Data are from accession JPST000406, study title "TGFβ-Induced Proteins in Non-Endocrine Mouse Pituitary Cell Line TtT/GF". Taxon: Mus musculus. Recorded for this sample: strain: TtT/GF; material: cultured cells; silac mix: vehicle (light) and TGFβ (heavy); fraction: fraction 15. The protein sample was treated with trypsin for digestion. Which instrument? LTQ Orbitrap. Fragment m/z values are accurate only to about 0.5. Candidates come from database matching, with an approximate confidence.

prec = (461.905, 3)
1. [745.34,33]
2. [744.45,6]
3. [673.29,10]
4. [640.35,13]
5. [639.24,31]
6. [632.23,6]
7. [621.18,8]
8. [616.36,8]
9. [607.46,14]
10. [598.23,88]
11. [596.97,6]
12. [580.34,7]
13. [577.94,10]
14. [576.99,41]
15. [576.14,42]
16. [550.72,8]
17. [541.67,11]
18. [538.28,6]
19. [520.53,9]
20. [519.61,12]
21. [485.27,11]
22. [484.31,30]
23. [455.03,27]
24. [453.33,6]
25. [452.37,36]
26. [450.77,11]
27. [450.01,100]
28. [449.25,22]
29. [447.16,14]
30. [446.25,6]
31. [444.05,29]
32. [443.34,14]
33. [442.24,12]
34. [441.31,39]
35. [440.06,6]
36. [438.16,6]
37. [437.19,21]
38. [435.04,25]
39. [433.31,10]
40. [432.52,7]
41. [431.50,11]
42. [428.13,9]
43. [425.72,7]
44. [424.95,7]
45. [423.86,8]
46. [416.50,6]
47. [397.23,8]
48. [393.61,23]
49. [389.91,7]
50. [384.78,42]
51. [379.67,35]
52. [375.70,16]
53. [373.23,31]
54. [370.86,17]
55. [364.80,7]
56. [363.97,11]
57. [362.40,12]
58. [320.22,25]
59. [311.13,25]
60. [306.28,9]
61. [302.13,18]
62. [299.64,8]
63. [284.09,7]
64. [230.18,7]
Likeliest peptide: GIHETTFNSIMK(+6) [confident, 99%]
PTMs: a heavy SILAC label on K12
Formula: C54[13C]6H96N16O19S
Theoretical neutral mass: 1382.6960 Da
Matched intensity: 39%
Measured neutral mass: 1382.693 Da
Residues the ladder does not order: G1-E4
Peak assignments: y2 +MK(+6) 284.09, y3 +I 397.23, y4 +S 484.31, y5 +N 598.23, y5 2+ 299.64, y6 +F 745.34, y6 2+ 373.23, y7 2+ +T 423.86, b4 437.19, b5 +T 538.28, b6 +T 639.24, b6 2+ 320.22, b7 2+ +F 393.61, b10 2+ +NSI 550.72, b11 2+ +M 616.36, y5-H2O 580.34, b6-H2O 2+ 311.13, b7-H2O 2+ 384.78, y10 2+ or b11-H2O 2+ 607.46, b4 13C 438.16, y4 13C 485.27, b6 13C 640.35